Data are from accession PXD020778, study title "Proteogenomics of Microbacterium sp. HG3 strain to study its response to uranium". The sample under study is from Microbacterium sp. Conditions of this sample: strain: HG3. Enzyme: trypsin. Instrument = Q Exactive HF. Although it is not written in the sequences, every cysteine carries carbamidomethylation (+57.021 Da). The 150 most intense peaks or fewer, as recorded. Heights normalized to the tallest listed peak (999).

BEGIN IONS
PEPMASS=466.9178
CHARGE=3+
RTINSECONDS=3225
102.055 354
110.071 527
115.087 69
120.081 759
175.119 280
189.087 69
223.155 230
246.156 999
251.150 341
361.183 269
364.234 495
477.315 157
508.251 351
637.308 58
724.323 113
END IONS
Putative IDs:
1. ILHLPTSEFDAR - high, 99%
Mods: none
Calculated mass: 1397.7303 Da
Precursor error: +0.9 ppm
Share of listed intensity explained: 98%
Cleavages seen: 7 of 11
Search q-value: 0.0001
Observed mass: 1397.732 Da
Ions assigned: 102.055 [Imm-E]; 110.071 [Imm-H]; 120.081 [Imm-F]; 175.119 [y1]; 189.087 [internal TS]; 223.155 [internal LH-CO]; 246.156 [y2]; 251.150 [internal LH]; 361.183 [y3]; 364.234 [b3]; 477.315 [b4]; 508.251 [y4]; 724.323 [y6]